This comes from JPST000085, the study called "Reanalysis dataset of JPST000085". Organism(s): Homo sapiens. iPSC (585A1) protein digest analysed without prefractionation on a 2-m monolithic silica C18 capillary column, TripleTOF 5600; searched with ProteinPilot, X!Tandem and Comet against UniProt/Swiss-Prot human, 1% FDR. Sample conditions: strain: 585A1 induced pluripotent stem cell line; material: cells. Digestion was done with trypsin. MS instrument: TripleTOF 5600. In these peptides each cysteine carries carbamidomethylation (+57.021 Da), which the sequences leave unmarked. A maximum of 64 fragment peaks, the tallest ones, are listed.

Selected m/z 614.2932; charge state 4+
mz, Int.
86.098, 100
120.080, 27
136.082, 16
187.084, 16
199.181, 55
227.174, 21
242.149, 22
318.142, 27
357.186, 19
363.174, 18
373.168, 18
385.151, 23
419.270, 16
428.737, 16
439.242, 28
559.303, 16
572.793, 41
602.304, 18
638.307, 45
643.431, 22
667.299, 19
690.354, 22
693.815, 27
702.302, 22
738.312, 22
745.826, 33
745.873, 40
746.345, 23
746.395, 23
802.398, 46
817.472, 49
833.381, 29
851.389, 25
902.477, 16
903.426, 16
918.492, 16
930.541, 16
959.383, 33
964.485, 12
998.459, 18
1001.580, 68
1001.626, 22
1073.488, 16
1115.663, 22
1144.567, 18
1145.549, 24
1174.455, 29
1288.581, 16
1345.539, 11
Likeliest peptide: TSFESWIISQMAGCHSSIDVAK
Match confidence: good
Molecular formula: C106H164N28O35S2
Share of listed intensity explained: 31%
Protein: Mitochondrial ribonuclease P catalytic subunit (PRORP, O15091)
Precursor neutral mass: 2453.144 Da
Order not shown by the fragments: T1-W6, S9-Q10, M11-A12, G13-C14, H15-K22
What each peak is: immonium L/I at 86.098; immonium F at 120.080; b3-H2O at 318.142; y8^2 at 428.737; y12^2 at 638.307; y13-NH3^2 at 693.815; b6 at 738.312; y14^2 at 745.826; b7-H2O at 833.381; b7 at 851.389; b8 at 964.485; y9-H2O at 998.459; y10 at 1073.488